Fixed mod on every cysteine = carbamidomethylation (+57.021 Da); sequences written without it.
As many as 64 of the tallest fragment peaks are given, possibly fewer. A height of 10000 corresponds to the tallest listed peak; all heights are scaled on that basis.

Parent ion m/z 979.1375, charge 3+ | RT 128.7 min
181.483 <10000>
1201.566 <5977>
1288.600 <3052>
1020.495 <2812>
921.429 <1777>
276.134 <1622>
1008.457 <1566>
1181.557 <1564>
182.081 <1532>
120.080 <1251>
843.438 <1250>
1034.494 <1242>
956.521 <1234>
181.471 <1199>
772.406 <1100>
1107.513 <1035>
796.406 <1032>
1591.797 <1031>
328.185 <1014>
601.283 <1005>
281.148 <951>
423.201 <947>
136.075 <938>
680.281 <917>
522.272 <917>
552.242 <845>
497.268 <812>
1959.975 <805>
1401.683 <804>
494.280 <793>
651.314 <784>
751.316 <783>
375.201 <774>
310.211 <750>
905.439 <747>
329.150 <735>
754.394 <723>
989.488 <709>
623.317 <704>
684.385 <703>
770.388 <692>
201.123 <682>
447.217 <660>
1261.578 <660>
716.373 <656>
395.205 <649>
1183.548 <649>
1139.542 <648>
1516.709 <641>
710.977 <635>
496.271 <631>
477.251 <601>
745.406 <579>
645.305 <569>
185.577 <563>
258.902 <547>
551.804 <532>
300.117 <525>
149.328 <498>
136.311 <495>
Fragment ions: 120.08 (Imm-F); 136.08 (Imm-Y); 182.08 (y1); 281.15 (y2); 300.12 (int(SPD)); 310.21 (b3-18); 601.28 (y11(2+)); 680.28 (int(PDCLGH)); 716.37 (y7); 754.39 (b8-18); 772.41 (b8); 843.44 (b9); 956.52 (b10); 989.49 (y9); 1183.55 (y11-18); 1201.57 (y11); 1288.60 (y12); 1401.68 (y13); 1516.71 (y14)
Candidate peptides: {"LTLACGGVALNSFDDLSPDCLGHAGLVY": "90%"}
PTMs: only the fixed ones; Chemical formula: C128H199N33O42S2; Calculated mass: 2934.3892 Da; Precursor error: +0.5 ppm; Intensity explained: 35%; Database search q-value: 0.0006; Protein: T-complex protein 1 subunit zeta (CCT6A, P40227); Organism: Homo sapiens; Neutral mass: 2934.391 Da

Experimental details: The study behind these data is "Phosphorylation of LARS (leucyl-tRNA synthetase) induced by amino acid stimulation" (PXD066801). The sample originates from Homo sapiens. The study asks which post-translational modifications leucyl-tRNA synthetase (LARS) acquires when cells are stimulated with amino acids, linked to its lysosomal, mTORC1-activating role. FLAG-tagged LARS expressed in HEK293T cells was affinity-purified after 24 h amino acid starvation or after 1 h amino acid restimulation, and the LARS gel band was analysed for phosphorylation. Recorded for this sample: strain: HEK293T; material: cells; genotype: overexpression of FLAG-tagged LARS; extract: anti-FLAG affinity purification, in-gel digest of LARS band. Proteins were cut into peptides with trypsin. Measured on Orbitrap Eclipse.